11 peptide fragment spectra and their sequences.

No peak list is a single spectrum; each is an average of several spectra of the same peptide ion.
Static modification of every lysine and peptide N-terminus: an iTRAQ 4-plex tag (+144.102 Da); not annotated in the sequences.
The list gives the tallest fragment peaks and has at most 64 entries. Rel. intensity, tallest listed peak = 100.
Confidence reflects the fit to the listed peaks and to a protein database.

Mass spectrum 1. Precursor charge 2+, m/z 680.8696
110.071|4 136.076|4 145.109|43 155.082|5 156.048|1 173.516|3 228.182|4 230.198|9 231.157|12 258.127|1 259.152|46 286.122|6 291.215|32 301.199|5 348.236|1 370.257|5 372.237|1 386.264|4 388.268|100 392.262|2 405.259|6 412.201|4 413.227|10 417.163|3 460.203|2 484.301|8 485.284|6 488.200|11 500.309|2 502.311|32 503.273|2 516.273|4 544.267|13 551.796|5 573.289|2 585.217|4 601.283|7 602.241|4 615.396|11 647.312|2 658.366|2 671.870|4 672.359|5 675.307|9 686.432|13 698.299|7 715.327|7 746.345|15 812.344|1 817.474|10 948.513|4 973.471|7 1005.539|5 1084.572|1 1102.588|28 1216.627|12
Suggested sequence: NPGMMAINPK
Certainty: 99%
Runners-up: none
Theoretical neutral mass: 1359.7246 Da
Peaks accounted for: cleaved tag = 145.109 | int(PG) = 155.082 | a1+ = 231.157 | b1+ = 259.152 | int(PGM) = 286.122 | y1+ = 291.215 | y2-H2O+ = 370.257 | y2+ = 388.268 | b3+ = 413.227 | int(PGMM) = 417.163 | y3-H2O+ = 484.301 | y3-NH3+ = 485.284 | int(PGMMA) = 488.200 | y3+ = 502.311 | y8++ = 503.273 | a4+ = 516.273 | b4+ = 544.267 | y9++ = 551.796 | int(PGMMAI) = 601.283 | y4+ = 615.396 | a5+ = 647.312 | precursor-H2O++ = 671.870 | precursor-NH3++ = 672.359 | b5+ = 675.307 | y5+ = 686.432 | b6+ = 746.345 | y6+ = 817.474 | y7+ = 948.513 | b8+ = 973.471 | y8+ = 1005.539 | y9+ = 1102.588

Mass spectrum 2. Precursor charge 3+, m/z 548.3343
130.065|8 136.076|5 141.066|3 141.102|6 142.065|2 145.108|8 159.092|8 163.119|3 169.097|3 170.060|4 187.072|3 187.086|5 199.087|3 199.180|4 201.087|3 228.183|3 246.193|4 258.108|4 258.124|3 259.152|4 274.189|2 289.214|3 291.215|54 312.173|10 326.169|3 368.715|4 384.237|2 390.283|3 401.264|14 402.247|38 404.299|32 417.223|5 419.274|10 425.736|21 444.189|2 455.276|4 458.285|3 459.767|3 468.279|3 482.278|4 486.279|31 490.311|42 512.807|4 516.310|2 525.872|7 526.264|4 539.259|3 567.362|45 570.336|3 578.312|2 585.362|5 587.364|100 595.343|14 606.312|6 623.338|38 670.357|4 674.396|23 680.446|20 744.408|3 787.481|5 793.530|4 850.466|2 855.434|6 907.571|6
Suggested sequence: NLNHINIIYLK
Certainty: 99%
Runners-up: none
Theoretical neutral mass: 1641.9810 Da
Peaks accounted for: imm(Y) = 136.076 | cleaved tag = 145.108 | b1+ = 259.152 | y1-NH3+ = 274.189 | y1+ = 291.215 | b4++ = 312.173 | b5++ = 368.715 | y2+ = 404.299 | b6-NH3++ = 417.223 | b6++ = 425.736 | a3+ = 458.285 | b7++ = 482.278 | b3+ = 486.279 | y3+ = 567.362 | a4+ = 595.343 | b4-NH3+ = 606.312 | b4+ = 623.338 | y4+ = 680.446 | y5+ = 793.530 | b6+ = 850.466 | y6+ = 907.571

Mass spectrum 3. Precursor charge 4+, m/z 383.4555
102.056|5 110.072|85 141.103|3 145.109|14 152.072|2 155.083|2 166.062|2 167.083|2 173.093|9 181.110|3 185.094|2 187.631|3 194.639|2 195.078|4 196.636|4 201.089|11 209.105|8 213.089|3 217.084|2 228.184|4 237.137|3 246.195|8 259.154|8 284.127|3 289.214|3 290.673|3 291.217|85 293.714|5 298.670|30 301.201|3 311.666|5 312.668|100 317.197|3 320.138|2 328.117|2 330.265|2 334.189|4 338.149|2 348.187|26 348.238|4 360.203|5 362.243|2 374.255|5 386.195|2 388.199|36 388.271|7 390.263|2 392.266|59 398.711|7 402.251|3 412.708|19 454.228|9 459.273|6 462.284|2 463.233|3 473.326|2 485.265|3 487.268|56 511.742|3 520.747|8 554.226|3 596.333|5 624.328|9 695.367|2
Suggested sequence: NEVHAETDVTK
Certainty: 99%
Runners-up: none
Theoretical neutral mass: 1529.7929 Da
Peaks accounted for: imm(E) = 102.056 | imm(H) = 110.072 | cleaved tag = 145.109 | int(AE-CO) = 173.093 | int(HA-CO) = 181.110 | y2-H2O++ = 187.631 | y2++ = 196.636 | int(AE) = 201.089 | int(HA) = 209.105 | int(TD) = 217.084 | int(VH) = 237.137 | b1+ = 259.154 | y1+ = 291.217 | b4++ = 312.668 | int(HAE-H2O) = 320.138 | int(HAE) = 338.149 | b5++ = 348.187 | a2+ = 360.203 | y2-H2O+ = 374.255 | b2+ = 388.199 | y2+ = 392.266 | b6++ = 412.708 | b7-H2O++ = 454.228 | a3+ = 459.273 | b7++ = 463.233 | y3-H2O+ = 473.326 | b3+ = 487.268 | b8-H2O++ = 511.742 | b8++ = 520.747 | a4+ = 596.333 | b4+ = 624.328 | b5+ = 695.367

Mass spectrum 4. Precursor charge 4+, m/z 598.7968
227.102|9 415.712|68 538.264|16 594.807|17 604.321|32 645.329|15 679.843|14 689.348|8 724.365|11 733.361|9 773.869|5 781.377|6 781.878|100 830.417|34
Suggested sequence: NADNKEDLTSADPEGQIMR
Certainty: 90%
Runners-up: none
Theoretical neutral mass: 2391.1580 Da
Species: Plasmodium falciparum
Peaks accounted for: int(PE) = 227.102 | y7++ = 415.712 | b7++ = 538.264 | b8++ = 594.807 | y5+ = 604.321 | b9++ = 645.329 | b10-H2O++ = 679.843 | b11++ = 724.365 | y6+ = 733.361 | b12++ = 781.878 | y7+ = 830.417

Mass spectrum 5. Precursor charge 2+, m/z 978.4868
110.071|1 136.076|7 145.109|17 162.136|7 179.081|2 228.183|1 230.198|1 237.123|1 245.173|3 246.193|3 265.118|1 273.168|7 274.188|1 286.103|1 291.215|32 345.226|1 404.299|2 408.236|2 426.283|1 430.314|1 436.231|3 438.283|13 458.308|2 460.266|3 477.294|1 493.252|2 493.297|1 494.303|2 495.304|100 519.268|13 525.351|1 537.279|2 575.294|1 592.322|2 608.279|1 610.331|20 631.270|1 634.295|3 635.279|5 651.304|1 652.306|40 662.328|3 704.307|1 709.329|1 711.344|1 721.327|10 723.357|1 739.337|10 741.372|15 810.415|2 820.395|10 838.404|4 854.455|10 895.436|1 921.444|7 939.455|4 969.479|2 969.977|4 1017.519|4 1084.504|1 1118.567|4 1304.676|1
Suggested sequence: QYTDSVTYLMDGFK
Certainty: 99%
Runners-up: none
Theoretical neutral mass: 1954.9590 Da
Species: Plasmodium falciparum
Peaks accounted for: imm(Y) = 136.076 | cleaved tag = 145.109 | int(YT-CO) = 237.123 | a1+ = 245.173 | int(YT) = 265.118 | b1+ = 273.168 | y1-NH3+ = 274.188 | y1+ = 291.215 | a2+ = 408.236 | b2+ = 436.231 | y2+ = 438.283 | y3-H2O+ = 477.294 | y3+ = 495.304 | b3-H2O+ = 519.268 | b3+ = 537.279 | y4-H2O+ = 592.322 | y4+ = 610.331 | b4-H2O+ = 634.295 | b4-NH3+ = 635.279 | b4+ = 652.306 | a5+ = 711.344 | b5-H2O+ = 721.327 | y5-H2O+ = 723.357 | b5+ = 739.337 | y5+ = 741.372 | a6+ = 810.415 | b6-H2O+ = 820.395 | b6+ = 838.404 | y6+ = 854.455 | b7-H2O+ = 921.444 | b7+ = 939.455 | precursor-H2O++ = 969.479 | precursor-NH3++ = 969.977 | y7+ = 1017.519 | b8-H2O+ = 1084.504 | y8+ = 1118.567 | y10+ = 1304.676

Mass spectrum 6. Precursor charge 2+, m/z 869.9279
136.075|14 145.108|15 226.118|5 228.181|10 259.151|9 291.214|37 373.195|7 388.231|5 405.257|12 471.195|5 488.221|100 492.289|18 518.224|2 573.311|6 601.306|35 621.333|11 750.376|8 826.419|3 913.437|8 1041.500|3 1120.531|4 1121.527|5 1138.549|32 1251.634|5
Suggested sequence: NNDLPQYEESNK
Certainty: 99%
Runners-up: none
Theoretical neutral mass: 1737.8413 Da
Peaks accounted for: imm(Y) = 136.075 | cleaved tag = 145.108 | int(PQ) = 226.118 | b1+ = 259.151 | y1+ = 291.214 | b2+ = 373.195 | y2-NH3+ = 388.231 | y2+ = 405.257 | b3-NH3+ = 471.195 | b3+ = 488.221 | y3+ = 492.289 | int(PQYE) = 518.224 | a4+ = 573.311 | b4+ = 601.306 | y4+ = 621.333 | y5+ = 750.376 | b6+ = 826.419 | y6+ = 913.437 | y7+ = 1041.500 | y8-H2O+ = 1120.531 | y8-NH3+ = 1121.527 | y8+ = 1138.549 | y9+ = 1251.634

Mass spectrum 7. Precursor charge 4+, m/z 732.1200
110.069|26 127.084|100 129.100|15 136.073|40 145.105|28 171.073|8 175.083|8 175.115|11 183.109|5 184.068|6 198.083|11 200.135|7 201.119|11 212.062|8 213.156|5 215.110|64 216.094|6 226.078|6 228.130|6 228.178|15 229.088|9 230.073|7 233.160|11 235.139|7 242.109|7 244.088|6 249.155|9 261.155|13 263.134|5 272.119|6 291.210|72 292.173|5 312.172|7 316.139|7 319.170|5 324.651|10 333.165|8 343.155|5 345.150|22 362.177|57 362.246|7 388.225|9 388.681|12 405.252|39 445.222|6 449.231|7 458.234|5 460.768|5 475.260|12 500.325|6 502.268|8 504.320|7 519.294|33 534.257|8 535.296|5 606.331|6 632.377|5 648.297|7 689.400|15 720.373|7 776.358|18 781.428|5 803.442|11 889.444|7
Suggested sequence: SSTNNQIVVYITGNDEQHNYVNK
Certainty: 90%
Runners-up: none
Theoretical neutral mass: 2924.4508 Da
Peaks accounted for: imm(H) = 110.069 | imm(Y) = 136.073 | cleaved tag = 145.105 | y1+ = 291.210 | b2+ = 319.170 | y2-NH3+ = 388.225 | y2+ = 405.252 | y3+ = 504.320 | b4+ = 534.257 | b5+ = 648.297 | b6+ = 776.358 | y5+ = 781.428 | b7+ = 889.444

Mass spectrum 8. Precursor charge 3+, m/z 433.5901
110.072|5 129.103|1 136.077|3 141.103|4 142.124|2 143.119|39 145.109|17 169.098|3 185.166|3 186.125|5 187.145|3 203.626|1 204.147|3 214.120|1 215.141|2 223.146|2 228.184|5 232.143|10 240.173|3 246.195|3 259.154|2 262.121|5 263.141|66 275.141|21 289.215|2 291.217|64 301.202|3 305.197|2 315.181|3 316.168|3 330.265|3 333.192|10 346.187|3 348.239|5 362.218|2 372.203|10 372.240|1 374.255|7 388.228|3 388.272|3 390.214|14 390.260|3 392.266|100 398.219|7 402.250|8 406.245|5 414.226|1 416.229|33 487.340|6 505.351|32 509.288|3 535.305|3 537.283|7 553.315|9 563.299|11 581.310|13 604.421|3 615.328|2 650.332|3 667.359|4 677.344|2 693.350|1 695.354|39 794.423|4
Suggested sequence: STTFNVLTK
Certainty: 99%
Runners-up: none
Theoretical neutral mass: 1297.7485 Da
Peaks accounted for: cleaved tag = 145.109 | int(NV-CO) = 186.125 | int(LT-CO) = 187.145 | a1+ = 204.147 | int(NV) = 214.120 | int(LT) = 215.141 | b1+ = 232.143 | int(FN) = 262.121 | y1+ = 291.217 | a2+ = 305.197 | b2-H2O+ = 315.181 | b2+ = 333.192 | y2-H2O+ = 374.255 | y2+ = 392.266 | a3+ = 406.245 | b3-H2O+ = 416.229 | y3-H2O+ = 487.340 | y3+ = 505.351 | a4+ = 553.315 | b4-H2O+ = 563.299 | b4+ = 581.310 | y4+ = 604.421 | a5+ = 667.359 | b5-H2O+ = 677.344 | b5+ = 695.354 | b6+ = 794.423

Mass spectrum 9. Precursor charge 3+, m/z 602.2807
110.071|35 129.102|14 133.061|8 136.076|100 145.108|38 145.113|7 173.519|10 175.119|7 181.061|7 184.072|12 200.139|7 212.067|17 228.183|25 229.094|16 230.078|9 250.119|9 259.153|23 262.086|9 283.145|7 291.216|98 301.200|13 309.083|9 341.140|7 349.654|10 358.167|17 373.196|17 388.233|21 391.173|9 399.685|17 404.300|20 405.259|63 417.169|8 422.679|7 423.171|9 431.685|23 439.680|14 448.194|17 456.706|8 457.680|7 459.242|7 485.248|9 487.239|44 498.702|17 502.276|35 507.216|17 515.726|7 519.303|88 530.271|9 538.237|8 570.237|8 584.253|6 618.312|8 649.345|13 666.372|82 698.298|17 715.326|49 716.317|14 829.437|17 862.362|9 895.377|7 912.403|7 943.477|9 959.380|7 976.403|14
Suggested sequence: NNNNNM[Oxidation]NYFNNK
Certainty: 99%
Runners-up: none
Theoretical neutral mass: 1803.8202 Da
Peaks accounted for: imm(Y) = 136.076 | cleaved tag = 145.108 | int(NN) = 229.094 | b1+ = 259.153 | int(NM[Oxidation]) = 262.086 | y1+ = 291.216 | b2+ = 373.196 | y2-NH3+ = 388.233 | y2+ = 405.259 | a3+ = 459.242 | b3+ = 487.239 | y3-NH3+ = 502.276 | y3+ = 519.303 | b4-NH3+ = 584.253 | y4-NH3+ = 649.345 | y4+ = 666.372 | b5-NH3+ = 698.298 | b5+ = 715.326 | b5+ isotope = 716.317 | y5+ = 829.437 | b6+ = 862.362 | b7-CH4SO+ = 912.403 | y6+ = 943.477 | b7-NH3+ = 959.380 | b7+ = 976.403

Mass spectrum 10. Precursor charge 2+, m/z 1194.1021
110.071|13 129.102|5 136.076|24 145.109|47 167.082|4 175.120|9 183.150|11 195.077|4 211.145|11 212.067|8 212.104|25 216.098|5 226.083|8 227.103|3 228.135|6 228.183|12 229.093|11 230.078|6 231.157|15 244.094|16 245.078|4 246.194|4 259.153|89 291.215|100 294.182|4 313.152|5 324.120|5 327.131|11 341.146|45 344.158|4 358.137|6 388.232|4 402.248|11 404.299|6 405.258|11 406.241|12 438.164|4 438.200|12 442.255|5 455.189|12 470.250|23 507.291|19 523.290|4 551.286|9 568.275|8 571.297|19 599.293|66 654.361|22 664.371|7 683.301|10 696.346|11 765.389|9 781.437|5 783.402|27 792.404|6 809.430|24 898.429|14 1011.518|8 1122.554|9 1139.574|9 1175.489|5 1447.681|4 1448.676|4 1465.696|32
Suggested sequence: NPNEPILPNDQLDEFTDK
Certainty: 99%
Runners-up: none
Theoretical neutral mass: 2386.1896 Da
Species: Plasmodium falciparum
Peaks accounted for: cleaved tag = 145.109 | int(PI-CO) = 183.150 | int(PI) = 211.145 | int(PN) = 212.104 | int(NE-CO) = 216.098 | int(NE-H2O) = 226.083 | int(EP) = 227.103 | int(ND) = 230.078 | a1+ = 231.157 | int(NE) = 244.094 | int(DE) = 245.078 | b1+ = 259.153 | y1+ = 291.215 | int(PND) = 327.131 | int(PNE) = 341.146 | int(NDQ) = 358.137 | y2-H2O+ = 388.232 | y2+ = 406.241 | int(PNEP) = 438.200 | a3+ = 442.255 | int(PNDQ) = 455.189 | b3+ = 470.250 | y3+ = 507.291 | int(PNEPI) = 551.286 | int(PNDQL) = 568.275 | a4+ = 571.297 | b4+ = 599.293 | y4+ = 654.361 | int(PNEPIL) = 664.371 | int(PNDQLD) = 683.301 | b5+ = 696.346 | y5-H2O+ = 765.389 | a6+ = 781.437 | y5+ = 783.402 | b6-NH3+ = 792.404 | b6+ = 809.430 | y6+ = 898.429 | y7+ = 1011.518 | y8-NH3+ = 1122.554 | y8+ = 1139.574 | y11-H2O+ = 1447.681 | y11-NH3+ = 1448.676 | y11+ = 1465.696

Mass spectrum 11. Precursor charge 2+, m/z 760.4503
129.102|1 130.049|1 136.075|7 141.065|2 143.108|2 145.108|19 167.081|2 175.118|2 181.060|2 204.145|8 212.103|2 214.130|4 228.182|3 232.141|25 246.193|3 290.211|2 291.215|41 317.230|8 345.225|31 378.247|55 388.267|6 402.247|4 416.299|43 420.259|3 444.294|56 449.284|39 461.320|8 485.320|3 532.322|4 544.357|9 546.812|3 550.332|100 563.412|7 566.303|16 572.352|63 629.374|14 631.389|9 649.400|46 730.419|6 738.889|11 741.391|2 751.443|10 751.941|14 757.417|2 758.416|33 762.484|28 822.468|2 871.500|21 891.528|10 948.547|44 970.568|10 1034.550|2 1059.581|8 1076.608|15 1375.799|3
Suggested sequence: SLVQGELVTASK
Certainty: 99%
Runners-up: none
Theoretical neutral mass: 1518.8861 Da
Peaks accounted for: cleaved tag = 145.108 | a1+ = 204.145 | b1+ = 232.141 | y1+ = 291.215 | a2+ = 317.230 | b2+ = 345.225 | y2+ = 378.247 | a3+ = 416.299 | b3+ = 444.294 | y3+ = 449.284 | y4-H2O+ = 532.322 | a4+ = 544.357 | y4+ = 550.332 | b4+ = 572.352 | b5+ = 629.374 | y5-H2O+ = 631.389 | y5+ = 649.400 | a6+ = 730.419 | b6-NH3+ = 741.391 | precursor-H2O++ = 751.443 | precursor-NH3++ = 751.941 | b6+ = 758.416 | y6+ = 762.484 | b7+ = 871.500 | y7+ = 891.528 | y8+ = 948.547 | b8+ = 970.568 | y9-NH3+ = 1059.581 | y9+ = 1076.608

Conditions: The biological source of the sample is Plasmodium falciparum. The peptide ions were fragmented by HCD.